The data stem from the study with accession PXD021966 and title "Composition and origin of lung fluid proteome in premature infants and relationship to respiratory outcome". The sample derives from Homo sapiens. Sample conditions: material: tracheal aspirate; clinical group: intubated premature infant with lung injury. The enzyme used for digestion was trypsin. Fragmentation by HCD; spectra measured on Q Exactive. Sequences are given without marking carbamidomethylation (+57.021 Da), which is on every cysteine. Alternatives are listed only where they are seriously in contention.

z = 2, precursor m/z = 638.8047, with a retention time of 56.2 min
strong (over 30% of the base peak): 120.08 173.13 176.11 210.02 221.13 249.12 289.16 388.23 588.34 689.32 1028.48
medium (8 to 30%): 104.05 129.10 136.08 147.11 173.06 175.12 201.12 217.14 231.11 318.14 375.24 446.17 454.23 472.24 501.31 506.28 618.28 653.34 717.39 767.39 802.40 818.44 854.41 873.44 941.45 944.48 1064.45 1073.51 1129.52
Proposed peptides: {"FTSSSNFMSIR": 0.99}
Mods: none | Molecular formula: C55H85N15O18S | Monoisotopic mass: 1275.5918 Da | Intensity explained: 46% | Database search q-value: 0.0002 | Observed mass: 1275.595 Da
Peak assignments: 175.12 (y1) | 375.24 (y3) | 506.28 (y4) | 653.34 (y5) | 767.39 (y6) | 854.41 (y7) | 941.45 (y8) | 1028.48 (y9) | 1129.52 (y10) | 249.12 (b2) | 231.11 (b2-H2O) | 318.14 (b3-H2O) | 221.13 (a2) | 173.13 (SI-CO internal) | 201.12 (SI internal) | 104.05 (imm M) | 120.08 (imm F)